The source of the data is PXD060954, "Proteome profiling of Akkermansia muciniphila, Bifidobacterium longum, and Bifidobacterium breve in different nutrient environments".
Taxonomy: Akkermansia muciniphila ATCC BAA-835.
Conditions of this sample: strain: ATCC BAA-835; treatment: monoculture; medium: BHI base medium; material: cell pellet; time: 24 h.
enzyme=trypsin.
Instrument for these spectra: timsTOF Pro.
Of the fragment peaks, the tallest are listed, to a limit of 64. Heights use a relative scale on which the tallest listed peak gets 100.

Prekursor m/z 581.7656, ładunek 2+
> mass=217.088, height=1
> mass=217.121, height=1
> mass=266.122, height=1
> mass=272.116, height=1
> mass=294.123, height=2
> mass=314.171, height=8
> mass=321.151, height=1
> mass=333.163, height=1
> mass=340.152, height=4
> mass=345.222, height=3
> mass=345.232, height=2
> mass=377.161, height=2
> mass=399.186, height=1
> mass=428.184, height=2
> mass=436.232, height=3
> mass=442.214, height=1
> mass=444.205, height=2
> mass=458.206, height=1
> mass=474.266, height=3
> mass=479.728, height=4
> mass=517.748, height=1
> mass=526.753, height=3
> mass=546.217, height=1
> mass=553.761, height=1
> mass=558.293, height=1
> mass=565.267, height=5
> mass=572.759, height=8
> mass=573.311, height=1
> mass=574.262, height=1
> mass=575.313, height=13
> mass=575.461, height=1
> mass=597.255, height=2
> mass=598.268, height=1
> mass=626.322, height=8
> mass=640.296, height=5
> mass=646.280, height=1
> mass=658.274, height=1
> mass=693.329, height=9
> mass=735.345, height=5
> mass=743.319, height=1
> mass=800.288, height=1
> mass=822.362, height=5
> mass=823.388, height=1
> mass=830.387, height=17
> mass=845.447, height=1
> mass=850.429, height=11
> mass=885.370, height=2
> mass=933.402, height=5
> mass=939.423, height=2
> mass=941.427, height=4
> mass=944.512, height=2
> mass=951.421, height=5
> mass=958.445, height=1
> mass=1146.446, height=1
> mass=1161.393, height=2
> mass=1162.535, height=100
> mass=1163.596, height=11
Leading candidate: GFQHQEGGFR (prob. 90%)
Modifications: none; Precursor error: -12.8 ppm; Intensity explained: 54%; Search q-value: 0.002; Protein match: Pseudouridine synthase (Amuc_0242, B2UMD6); Position in protein: 375-384; Order not shown by the fragments: G1-F2, G7-R10
Identified fragments:
* 436.232 = y4
* 479.728 = y8^2
* 565.267 = y5
* 572.759 = p-18^2
* 598.268 = b5
* 693.329 = y6
* 830.387 = y7
* 941.427 = y8-17
* 958.445 = y8
* 1162.535 = p